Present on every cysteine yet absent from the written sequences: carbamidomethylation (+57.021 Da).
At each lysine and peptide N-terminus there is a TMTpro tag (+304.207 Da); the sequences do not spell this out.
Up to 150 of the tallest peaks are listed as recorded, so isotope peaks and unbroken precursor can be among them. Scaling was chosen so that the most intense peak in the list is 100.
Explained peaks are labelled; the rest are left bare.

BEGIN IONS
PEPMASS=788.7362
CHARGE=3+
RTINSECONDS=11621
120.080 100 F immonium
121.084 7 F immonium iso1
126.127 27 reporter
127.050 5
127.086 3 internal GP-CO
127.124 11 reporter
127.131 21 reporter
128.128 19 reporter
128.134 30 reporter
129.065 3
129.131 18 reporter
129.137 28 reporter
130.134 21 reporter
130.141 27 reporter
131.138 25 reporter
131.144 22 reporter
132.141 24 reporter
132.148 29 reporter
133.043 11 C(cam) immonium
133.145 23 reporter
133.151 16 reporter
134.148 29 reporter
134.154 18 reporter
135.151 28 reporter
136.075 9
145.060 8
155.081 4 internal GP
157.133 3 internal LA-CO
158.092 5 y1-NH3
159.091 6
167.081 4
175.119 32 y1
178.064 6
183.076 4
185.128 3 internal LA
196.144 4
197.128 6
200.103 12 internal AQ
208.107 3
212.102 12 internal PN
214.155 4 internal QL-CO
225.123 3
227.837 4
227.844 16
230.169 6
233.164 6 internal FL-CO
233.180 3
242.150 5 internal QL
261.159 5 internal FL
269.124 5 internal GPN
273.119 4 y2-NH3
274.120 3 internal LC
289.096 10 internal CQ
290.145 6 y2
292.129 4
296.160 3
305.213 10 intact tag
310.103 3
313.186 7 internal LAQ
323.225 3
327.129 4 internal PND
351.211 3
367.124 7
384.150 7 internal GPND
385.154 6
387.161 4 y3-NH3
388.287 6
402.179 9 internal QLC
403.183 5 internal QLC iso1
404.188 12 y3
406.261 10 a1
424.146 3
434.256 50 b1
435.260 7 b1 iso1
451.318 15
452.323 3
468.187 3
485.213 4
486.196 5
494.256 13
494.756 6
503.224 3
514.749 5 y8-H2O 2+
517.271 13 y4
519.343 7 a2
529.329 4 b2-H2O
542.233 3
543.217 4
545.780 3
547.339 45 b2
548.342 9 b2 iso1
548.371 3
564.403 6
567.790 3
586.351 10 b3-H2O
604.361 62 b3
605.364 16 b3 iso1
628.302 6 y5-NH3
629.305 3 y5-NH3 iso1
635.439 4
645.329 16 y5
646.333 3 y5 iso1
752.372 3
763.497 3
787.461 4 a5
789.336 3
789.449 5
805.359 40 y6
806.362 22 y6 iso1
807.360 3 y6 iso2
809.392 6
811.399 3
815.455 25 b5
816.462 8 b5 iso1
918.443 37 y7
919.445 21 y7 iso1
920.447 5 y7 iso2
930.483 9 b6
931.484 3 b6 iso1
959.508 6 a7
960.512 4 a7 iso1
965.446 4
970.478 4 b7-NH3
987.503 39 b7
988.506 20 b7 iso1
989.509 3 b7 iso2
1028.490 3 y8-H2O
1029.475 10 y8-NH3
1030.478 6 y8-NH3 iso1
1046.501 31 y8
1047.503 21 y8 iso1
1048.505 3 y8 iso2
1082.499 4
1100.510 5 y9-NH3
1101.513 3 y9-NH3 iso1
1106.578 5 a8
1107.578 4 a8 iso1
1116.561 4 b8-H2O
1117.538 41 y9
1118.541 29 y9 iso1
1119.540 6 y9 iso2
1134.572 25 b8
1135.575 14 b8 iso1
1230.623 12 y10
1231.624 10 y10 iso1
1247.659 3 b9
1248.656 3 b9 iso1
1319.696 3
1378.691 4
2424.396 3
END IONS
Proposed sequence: EIGPNDGFLAQLCQLNDR, probability 0.99
Chemical formula: C95[13C]7H163N27[15N]2O33S
Mass error: +0.1 ppm
Bonds covered: 16 of 17
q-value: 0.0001
Protein match: Dual specificity protein phosphatase 3 (DUSP3, P51452)
Position in protein: 159-176
Residues whose order the peaks leave open: P4-N5

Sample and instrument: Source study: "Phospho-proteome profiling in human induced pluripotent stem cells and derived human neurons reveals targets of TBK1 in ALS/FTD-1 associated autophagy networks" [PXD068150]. The origin of the sample is Homo sapiens. Sample conditions: method: TMTpro 18-plex, Orbitrap HCD MS2. Protein cleavage by trypsin. Peptides were fragmented with HCD.